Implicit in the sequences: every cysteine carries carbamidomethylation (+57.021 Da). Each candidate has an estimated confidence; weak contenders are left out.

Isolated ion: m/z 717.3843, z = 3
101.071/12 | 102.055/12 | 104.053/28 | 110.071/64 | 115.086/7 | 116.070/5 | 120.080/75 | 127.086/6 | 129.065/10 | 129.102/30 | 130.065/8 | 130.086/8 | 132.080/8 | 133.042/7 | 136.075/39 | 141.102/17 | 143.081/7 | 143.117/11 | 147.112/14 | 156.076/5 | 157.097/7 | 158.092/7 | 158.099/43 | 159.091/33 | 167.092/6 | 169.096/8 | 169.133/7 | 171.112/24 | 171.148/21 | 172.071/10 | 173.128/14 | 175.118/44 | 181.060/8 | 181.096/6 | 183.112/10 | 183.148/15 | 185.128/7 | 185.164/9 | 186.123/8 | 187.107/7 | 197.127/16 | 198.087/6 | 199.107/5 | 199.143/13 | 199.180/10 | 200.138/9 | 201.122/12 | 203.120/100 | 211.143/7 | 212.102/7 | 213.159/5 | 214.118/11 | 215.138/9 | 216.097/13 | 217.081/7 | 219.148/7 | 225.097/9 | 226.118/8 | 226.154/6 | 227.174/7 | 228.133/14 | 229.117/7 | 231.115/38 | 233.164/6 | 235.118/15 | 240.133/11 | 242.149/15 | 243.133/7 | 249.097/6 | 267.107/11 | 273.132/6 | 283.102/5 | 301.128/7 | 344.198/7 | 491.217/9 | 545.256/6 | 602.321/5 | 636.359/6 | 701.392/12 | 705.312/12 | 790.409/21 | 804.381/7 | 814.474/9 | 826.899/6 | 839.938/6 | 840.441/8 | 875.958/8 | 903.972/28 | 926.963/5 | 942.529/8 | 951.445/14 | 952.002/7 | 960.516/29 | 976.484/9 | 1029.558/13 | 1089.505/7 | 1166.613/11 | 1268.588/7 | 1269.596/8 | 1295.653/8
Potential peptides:
1. MVLGAVGNIEHSQIVNLAER - very strong, 99%
Modifications: none; Molecular formula: C92H156N28O29S; Intensity explained: 37%; Bond coverage: 12 of 19; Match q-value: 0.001; Neutral mass: 2149.131 Da; Residues whose order the peaks leave open: M1-V2, G4-A5, G7-I9, N16-E19
Fragment matches: 203.120 is a2, 110.071 is imm H, 175.118 is y1, 231.115 is b2, 960.516 is y18++, 903.972 is y17++, 104.053 is imm M, 790.409 is y14++, 242.149 is LGA internal, 228.133 is GAV internal, 1029.558 is y9, 101.071 is imm Q, 701.392 is y6, 102.055 is imm E, 1166.613 is y10, 814.474 is y7, 942.529 is y8, 840.441 is y15++ M+1, 1295.653 is y11, 952.002 is y18-NH3++, 158.092 is y1-NH3, 344.198 is b3, 839.938 is y15++, 602.321 is y5

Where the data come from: This sample is of Brugia malayi origin. Sample conditions: material: microfilariae; time: microfilariae; treatment: PNGase F deglycosylation in 18O water; extract: total tryptic peptides (no enrichment). The sample was digested using trypsin. How were the spectra acquired? On Q Exactive, using HCD.